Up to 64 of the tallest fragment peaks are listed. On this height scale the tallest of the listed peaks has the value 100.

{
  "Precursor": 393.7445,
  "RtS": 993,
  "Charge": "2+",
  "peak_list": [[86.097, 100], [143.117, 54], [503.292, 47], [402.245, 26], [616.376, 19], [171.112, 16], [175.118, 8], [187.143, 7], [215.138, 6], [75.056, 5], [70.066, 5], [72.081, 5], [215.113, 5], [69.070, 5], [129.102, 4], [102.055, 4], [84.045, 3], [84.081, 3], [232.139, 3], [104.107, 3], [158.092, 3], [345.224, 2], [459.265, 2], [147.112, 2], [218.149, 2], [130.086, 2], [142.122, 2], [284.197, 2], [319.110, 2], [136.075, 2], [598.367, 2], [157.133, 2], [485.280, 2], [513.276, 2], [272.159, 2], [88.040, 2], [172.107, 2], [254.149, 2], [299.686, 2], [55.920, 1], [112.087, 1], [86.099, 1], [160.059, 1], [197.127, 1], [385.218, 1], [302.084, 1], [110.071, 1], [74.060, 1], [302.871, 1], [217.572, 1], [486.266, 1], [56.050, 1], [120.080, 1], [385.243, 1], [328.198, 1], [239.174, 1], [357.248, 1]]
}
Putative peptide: [Carbamidomethyl]-IITGIGR
Reliability: probable, 90%
Modifications: carbamidomethylation on the N-terminus | Elemental formula: C34H63N11O10 | Theoretical neutral mass: 785.4759 Da | Precursor error: -1.9 ppm | Intensity explained: 81% | Bond coverage: 6 of 6 | Observed mass: 785.474 Da
Identified fragments:
m/z 175.118: y1
m/z 232.139: y2
m/z 345.224: y3
m/z 402.245: y4
m/z 503.292: y5
m/z 616.376: y6
m/z 171.112: b1
m/z 284.197: b2
m/z 385.243: b3
m/z 158.092: y1-NH3
m/z 215.113: y2-NH3
m/z 328.198: y3-NH3
m/z 385.218: y4-NH3
m/z 485.280: y5-H2O
m/z 486.266: y5-NH3
m/z 598.367: y6-H2O
m/z 299.686: y6-H2O 2+
m/z 143.117: a1
m/z 357.248: a3
m/z 187.143: internal IT-CO
m/z 197.127: internal IT-H2O
m/z 215.138: internal IT
m/z 254.149: internal ITG-H2O
m/z 272.159: internal ITG
m/z 74.060: T immonium
m/z 86.097: L/I immonium
m/z 112.087: R-NH3 immonium

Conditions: Material from Mus musculus was analysed. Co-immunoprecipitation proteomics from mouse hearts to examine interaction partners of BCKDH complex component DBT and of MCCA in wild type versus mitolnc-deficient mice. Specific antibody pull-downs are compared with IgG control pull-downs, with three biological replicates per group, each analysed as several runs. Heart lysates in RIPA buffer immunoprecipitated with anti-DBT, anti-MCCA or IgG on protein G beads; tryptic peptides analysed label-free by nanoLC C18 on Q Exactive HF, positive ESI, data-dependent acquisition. Conditions of this sample: genotype: wild type; treatment: anti-MCCA antibody pull-down. Peptides were generated by digestion with trypsin. Frag. method: HCD.